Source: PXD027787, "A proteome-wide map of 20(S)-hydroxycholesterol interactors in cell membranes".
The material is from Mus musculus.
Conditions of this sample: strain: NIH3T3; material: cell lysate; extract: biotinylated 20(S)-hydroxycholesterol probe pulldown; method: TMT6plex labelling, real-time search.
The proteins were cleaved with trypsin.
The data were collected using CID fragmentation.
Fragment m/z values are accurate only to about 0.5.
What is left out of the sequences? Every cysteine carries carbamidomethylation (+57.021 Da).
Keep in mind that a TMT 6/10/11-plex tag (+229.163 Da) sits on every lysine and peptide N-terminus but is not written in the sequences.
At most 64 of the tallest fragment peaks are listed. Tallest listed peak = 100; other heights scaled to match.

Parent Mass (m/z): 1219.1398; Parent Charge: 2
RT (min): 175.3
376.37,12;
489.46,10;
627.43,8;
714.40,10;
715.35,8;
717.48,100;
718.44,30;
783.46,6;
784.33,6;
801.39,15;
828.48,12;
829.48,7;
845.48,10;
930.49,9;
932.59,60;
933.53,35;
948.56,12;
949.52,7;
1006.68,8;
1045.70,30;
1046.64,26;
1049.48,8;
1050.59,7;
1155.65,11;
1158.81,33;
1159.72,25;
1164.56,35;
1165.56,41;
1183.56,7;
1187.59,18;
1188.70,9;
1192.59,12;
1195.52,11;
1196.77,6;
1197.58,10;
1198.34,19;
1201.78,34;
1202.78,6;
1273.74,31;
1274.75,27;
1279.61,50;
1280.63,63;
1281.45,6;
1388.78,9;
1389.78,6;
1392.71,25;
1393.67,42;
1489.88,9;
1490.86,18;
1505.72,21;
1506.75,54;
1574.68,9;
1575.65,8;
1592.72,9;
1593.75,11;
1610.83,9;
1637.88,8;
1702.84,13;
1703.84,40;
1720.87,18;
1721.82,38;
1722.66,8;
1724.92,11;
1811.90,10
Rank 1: SYFSSFTDDIISQPMLK
Match probability: 0.99
Elemental formula: C106[13C]8H175N21[15N]2O33S | Error: -0.1 ppm | Matched intensity: 58% | Bond coverage: 13 of 16 | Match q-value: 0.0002 | Order not shown by the fragments: S1-F3, P14-M15
Peak labels:
y4	717.48
y6	932.59
b9	1279.61
b13-NH3	1703.84
b8	1164.56
y6 isotope	933.53
y8	1158.81
y9	1273.74
y7	1045.70
y4 isotope	718.44
y9 isotope	1274.75
y8 isotope	1159.72
b10	1392.71
b11	1505.72
b13	1720.87
b5	801.39
b13-H2O	1702.84
b6	948.56
y5-NH3	828.48
y1	376.37
y2	489.46
b4	714.40
y5	845.48
b6-H2O	930.49
y10	1388.78
b12	1592.72
y11	1489.88
b3	627.43
b7	1049.48
y5-NH3 isotope	829.48
b6 isotope	949.52
y10 isotope	1389.78
b5-H2O	783.46